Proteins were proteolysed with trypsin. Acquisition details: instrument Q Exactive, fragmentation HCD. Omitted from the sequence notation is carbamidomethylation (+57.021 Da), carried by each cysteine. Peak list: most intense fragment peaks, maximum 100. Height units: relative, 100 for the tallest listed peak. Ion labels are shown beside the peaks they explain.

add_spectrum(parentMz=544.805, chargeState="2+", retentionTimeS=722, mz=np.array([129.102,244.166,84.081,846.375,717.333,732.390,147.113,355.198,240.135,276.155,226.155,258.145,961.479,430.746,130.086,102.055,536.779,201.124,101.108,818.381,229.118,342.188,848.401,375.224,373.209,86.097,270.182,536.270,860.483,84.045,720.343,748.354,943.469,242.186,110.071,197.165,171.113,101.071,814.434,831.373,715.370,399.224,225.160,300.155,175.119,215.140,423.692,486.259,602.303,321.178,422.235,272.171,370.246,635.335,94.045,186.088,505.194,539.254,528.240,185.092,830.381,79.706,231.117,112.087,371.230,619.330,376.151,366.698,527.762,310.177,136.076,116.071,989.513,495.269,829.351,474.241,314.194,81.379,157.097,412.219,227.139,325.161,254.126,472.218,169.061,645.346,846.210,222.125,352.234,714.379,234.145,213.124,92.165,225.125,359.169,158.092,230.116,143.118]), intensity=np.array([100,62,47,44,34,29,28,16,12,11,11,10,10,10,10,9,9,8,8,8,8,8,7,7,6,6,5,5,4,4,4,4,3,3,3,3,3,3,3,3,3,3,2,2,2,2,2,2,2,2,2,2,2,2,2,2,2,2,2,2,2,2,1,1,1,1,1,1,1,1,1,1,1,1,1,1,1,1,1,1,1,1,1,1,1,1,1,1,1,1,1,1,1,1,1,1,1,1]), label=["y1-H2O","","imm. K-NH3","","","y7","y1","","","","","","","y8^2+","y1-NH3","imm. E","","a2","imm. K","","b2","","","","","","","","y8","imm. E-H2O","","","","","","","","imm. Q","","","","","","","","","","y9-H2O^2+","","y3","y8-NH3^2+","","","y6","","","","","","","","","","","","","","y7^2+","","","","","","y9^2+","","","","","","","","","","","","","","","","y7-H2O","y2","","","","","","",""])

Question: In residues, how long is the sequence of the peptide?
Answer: 10 residues.

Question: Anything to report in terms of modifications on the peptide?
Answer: None.

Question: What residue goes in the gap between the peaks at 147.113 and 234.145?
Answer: Difference 87.032, in line with serine (S) (residue mass 87.032).

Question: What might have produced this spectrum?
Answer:
- VEKPSVQSSK, probability 0.98